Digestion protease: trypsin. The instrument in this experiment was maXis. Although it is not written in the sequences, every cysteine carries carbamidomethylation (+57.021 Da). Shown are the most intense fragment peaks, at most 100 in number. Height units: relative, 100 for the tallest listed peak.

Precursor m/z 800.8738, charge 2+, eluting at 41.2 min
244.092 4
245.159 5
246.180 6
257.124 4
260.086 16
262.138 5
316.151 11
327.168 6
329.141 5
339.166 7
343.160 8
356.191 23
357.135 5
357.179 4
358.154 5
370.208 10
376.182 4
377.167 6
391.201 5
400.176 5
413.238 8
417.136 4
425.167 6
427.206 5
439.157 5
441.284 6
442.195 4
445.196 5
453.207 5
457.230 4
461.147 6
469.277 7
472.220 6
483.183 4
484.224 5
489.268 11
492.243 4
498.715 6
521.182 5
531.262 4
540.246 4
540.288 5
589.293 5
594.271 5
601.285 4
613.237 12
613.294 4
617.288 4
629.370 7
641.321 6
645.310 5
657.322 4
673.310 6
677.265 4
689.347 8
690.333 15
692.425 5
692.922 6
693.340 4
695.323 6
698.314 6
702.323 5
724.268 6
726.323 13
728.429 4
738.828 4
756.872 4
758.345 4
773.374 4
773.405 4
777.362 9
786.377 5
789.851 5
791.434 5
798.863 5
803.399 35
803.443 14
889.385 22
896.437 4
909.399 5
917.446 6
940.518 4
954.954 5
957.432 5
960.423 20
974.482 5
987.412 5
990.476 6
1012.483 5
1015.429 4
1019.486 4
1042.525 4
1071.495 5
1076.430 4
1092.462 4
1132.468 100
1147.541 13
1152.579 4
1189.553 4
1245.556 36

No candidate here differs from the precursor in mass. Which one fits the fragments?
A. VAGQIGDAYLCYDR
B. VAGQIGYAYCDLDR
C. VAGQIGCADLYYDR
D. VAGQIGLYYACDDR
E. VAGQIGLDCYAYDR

Candidate A.

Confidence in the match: 99%
Assigned peaks: 244.09 internal GDA, 257.12 internal AGQ, 339.17 b4-NH3, 356.19 b4, 357.18 internal IGDA, 370.21 internal AGQI, 441.28 a5, 453.21 y3, 469.28 b5, 613.24 y4, 641.32 b7, 695.32 b8-NH3, 726.32 y5, 889.39 y6, 960.42 y7, 1132.47 y9, 1245.56 y10